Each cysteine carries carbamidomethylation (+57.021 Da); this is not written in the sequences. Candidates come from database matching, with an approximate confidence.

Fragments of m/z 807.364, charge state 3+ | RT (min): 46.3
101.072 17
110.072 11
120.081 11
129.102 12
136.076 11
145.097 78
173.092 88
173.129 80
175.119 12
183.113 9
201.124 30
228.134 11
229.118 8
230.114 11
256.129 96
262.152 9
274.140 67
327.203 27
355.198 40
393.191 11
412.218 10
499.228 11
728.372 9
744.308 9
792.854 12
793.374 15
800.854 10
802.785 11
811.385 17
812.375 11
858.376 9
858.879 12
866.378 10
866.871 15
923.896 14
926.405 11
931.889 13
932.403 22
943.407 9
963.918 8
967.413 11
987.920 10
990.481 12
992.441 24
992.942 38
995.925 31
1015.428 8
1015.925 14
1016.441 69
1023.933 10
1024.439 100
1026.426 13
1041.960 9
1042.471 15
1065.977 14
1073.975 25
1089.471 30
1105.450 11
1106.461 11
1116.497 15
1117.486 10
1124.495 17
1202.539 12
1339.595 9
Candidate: TATVGGAMM(+15.99)GSTHIYDMSTVMSR (0.65); else TATVGGAM(+15.99)MGSTHIYDMSTVMSR (0.35)
Observed mass: 2419.070 Da
Matched peaks for the leading candidate: 110.07 is immonium H | 136.08 is immonium Y | 145.10 is a2 | 173.09 is b2 | 173.13 is internal TV-CO | 175.12 is y1 | 183.11 is internal TV-H2O | 201.12 is internal TV | 256.13 is b3-H2O | 262.15 is y2 | 274.14 is b3 | 355.20 is b4-H2O | 393.19 is y3 | 412.22 is b5-H2O | 792.85 is y14^2+ | 793.37 is y7-H2O | 811.39 is y7 | 866.38 is y15^2+ | 926.41 is y8 | 931.89 is y16^2+ | 967.41 is y17^2+ | 992.44 is y19-CH4SO^2+ | 992.94 is y19-CH4SO^2+ iso1 | 995.93 is y18^2+ | 1015.43 is y19-H2O^2+ | 1015.93 is y19-NH3^2+ | 1024.44 is y19^2+ | 1073.98 is y20^2+ | 1089.47 is y9 | 1124.50 is y21^2+ | 1202.54 is y10 | 1339.60 is y11

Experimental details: Organism: Homo sapiens. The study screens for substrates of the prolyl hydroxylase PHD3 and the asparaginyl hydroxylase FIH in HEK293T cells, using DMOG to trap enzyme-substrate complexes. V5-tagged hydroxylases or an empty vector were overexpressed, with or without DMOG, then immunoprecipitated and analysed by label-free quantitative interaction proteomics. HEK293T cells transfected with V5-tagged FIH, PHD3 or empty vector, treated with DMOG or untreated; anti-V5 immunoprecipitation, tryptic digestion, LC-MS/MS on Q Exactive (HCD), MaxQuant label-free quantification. Enzyme: trypsin. Fragmented by HCD.